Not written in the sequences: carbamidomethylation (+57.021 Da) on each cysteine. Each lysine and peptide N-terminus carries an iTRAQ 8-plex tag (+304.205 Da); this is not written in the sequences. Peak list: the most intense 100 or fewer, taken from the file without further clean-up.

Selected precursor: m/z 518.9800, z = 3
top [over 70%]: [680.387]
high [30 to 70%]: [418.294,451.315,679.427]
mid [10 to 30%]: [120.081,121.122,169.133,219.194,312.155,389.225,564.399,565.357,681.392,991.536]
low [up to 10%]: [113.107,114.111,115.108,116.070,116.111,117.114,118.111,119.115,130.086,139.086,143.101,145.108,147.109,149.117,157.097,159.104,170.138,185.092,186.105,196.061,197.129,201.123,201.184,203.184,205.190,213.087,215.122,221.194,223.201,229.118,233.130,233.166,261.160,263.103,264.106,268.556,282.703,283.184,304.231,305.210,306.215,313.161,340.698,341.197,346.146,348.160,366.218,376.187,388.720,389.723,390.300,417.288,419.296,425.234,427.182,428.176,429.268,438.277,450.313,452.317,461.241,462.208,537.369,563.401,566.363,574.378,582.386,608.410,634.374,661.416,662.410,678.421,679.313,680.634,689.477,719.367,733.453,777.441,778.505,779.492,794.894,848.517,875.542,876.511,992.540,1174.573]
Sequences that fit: {"LFDPVDLK": "99%"}
Monoisotopic mass: 1553.9279 Da
Error: -6.2 ppm
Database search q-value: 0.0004
Protein's organism: Phaeodactylum tricornutum
Stretches of unproven order: none
Matched peaks: 113.107 -> reporter ion, 114.111 -> reporter ion, 115.108 -> reporter ion, 116.111 -> reporter ion, 117.114 -> reporter ion, 118.111 -> reporter ion, 119.115 -> reporter ion, 121.122 -> reporter ion, 169.133 -> internal PV-CO, 170.138 -> internal PV-CO iso1, 185.092 -> internal DP-CO, 197.129 -> internal PV, 201.123 -> internal DL-CO, 213.087 -> internal DP, 229.118 -> internal DL, 263.103 -> internal FD, 264.106 -> internal FD iso1, 282.703 -> y2²⁺, 305.210 -> cleaved tag, 306.215 -> cleaved tag iso1, 312.155 -> internal DPV, 313.161 -> internal DPV iso1, 390.300 -> a1, 418.294 -> b1, 419.296 -> b1 iso1, 425.234 -> internal PVDL, 427.182 -> internal DPVD, 429.268 -> y5-H2O²⁺, 438.277 -> y5²⁺, 451.315 -> y1, 452.317 -> y1 iso1, 537.369 -> a2, 564.399 -> y2, 565.357 -> b2, 566.363 -> b2 iso1, 661.416 -> y3-H2O, 679.427 -> y3, 680.387 -> b3, 681.392 -> b3 iso1, 777.441 -> b4, 848.517 -> a5, 875.542 -> y5, 876.511 -> b5, 991.536 -> b6, 992.540 -> b6 iso1

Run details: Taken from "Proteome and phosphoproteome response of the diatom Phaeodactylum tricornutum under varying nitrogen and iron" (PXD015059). Origin (species): Phaeodactylum tricornutum. Recorded for this sample: material: cells. Cleaved with trypsin. Acquired on LTQ Orbitrap Velos.